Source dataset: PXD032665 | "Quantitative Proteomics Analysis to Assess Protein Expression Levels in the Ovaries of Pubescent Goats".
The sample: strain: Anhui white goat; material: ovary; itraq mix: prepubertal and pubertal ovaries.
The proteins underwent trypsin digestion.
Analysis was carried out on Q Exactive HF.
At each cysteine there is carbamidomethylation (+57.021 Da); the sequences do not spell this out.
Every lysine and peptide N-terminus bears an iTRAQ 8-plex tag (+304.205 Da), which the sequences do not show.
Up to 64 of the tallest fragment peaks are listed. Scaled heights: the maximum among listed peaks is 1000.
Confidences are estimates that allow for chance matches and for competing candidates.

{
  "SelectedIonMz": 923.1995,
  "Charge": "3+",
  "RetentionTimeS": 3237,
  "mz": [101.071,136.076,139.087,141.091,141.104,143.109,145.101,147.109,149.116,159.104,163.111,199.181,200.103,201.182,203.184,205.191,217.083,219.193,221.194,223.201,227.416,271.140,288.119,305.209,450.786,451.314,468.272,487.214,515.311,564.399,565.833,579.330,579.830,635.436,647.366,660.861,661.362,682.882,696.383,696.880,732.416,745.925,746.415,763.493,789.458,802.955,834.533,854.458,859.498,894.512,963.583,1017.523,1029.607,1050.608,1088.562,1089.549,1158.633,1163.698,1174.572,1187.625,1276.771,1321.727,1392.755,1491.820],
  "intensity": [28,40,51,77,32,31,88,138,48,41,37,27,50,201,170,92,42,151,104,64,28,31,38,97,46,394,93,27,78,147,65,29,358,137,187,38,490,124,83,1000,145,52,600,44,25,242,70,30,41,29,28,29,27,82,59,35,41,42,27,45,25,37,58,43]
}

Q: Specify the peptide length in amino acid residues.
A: 16 residues in total.

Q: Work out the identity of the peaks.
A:
m/z 451.314: y1
m/z 564.399: y2
m/z 635.436: y3
m/z 763.493: y4
m/z 834.533: y5
m/z 1050.608: y7
m/z 1276.771: y9
m/z 468.272: b1
m/z 450.786: b2^2
m/z 1029.607: b3
m/z 515.311: b3^2
m/z 579.830: b4^2
m/z 1321.727: b5
m/z 661.362: b5^2
m/z 1392.755: b6
m/z 696.880: b6^2
m/z 1491.820: b7
m/z 746.415: b7^2
m/z 802.955: b8^2
m/z 859.498: b9^2
m/z 200.103: internal-AQ
m/z 217.083: internal-SE
m/z 271.140: internal-AQA
m/z 288.119: internal-SEA
m/z 101.071: imm(Q)
m/z 136.076: imm(Y)
m/z 305.209: cleaved tag

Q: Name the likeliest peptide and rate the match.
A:
1. YKEEYAVLISEAQAIK (confident)

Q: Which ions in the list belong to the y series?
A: y1, y2, y3, y4, y5, y7 and y9.

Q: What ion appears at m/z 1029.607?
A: Identity of m/z 1029.607: b3 - the first 3 residues (YKE), charge 1+.

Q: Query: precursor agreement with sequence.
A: Using the theoretical m/z of 923.2051, one obtains an error of -6.1 ppm.